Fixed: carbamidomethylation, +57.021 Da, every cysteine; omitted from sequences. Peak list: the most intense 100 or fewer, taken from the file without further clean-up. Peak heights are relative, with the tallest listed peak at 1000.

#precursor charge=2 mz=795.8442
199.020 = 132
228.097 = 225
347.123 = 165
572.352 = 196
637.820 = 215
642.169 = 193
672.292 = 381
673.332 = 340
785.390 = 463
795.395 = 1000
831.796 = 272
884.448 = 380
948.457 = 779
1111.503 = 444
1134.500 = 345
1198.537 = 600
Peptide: STGM[Oxidation]SYYLNM[Oxidation]YTK (probable)
PTMs: oxidation on M4 and oxidation on M10
Bond coverage: 5 of 12
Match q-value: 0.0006
Protein: Putative peptidyl-prolyl cis-trans isomerase dodo (dod, P54353)
Protein positions: 18-30
Observed mass: 1589.674 Da
Residues whose order the peaks leave open: S1-M4, N9-K13
Labelled peaks: 228.10 [b_3-18], 672.29 [y_5], 785.39 [y_6], 884.45 [y_7-64], 948.46 [y_7], 1111.50 [y_8], 1198.54 [y_9]

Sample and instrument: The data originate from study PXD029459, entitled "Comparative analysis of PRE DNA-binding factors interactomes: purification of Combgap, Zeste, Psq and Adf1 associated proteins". The origin of the sample is Drosophila melanogaster. Recorded for this sample: strain: S2 cells; material: nuclear extract; extract: immunoprecipitation eluate. Digestion protease: trypsin. The mass spectrometer used for acquisition was Orbitrap Fusion Lumos.